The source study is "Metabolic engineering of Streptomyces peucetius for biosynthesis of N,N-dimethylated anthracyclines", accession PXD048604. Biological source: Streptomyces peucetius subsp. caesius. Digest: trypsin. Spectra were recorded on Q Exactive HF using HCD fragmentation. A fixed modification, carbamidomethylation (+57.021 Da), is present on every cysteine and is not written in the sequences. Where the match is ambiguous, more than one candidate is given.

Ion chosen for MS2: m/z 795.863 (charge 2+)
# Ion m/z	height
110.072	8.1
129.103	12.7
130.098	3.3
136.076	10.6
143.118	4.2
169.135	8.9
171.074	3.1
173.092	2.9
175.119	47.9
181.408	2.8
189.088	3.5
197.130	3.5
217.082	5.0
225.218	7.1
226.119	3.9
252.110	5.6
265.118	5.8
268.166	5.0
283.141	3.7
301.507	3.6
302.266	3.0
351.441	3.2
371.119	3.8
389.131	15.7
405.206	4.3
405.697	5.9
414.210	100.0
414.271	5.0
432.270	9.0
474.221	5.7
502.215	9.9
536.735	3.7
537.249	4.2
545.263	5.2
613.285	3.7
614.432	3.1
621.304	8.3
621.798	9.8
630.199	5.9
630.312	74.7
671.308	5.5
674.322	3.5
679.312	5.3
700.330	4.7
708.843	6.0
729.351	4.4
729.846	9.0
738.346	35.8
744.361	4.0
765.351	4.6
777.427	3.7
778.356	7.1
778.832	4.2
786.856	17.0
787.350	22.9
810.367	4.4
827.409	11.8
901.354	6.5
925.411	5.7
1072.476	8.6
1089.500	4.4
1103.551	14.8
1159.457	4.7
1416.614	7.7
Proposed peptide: DTDGIFDHEETRR (prob. 0.99)
PTMs: none | Chemical formula: C65H99N21O26 | Matched intensity: 69% | Observed mass: 1589.711 Da | Order taken from the database: F6-D7, H8-E10, T11-R12
Fragment annotation: 110.072: immonium H, 175.119: y1, 189.088: a2, 217.082: b2, 371.119: b4-H2O, 389.131: b4, 405.206: y6-H2O 2+, 405.697: y6-NH3 2+, 414.210: y6 2+, 432.270: y3, 474.221: a5, 502.215: b5, 545.263: y8 2+, 621.304: y10-H2O 2+, 621.798: y10-NH3 2+, 630.312: y10 2+, 679.312: y11-NH3 2+, 729.351: y12-H2O 2+, 738.346: y12 2+, 786.856: prec-H2O 2+, 787.350: prec-NH3 2+, 827.409: y6, 925.411: y7-NH3, 1072.476: y8-NH3, 1089.500: y8, 1159.457: b10, 1416.614: b12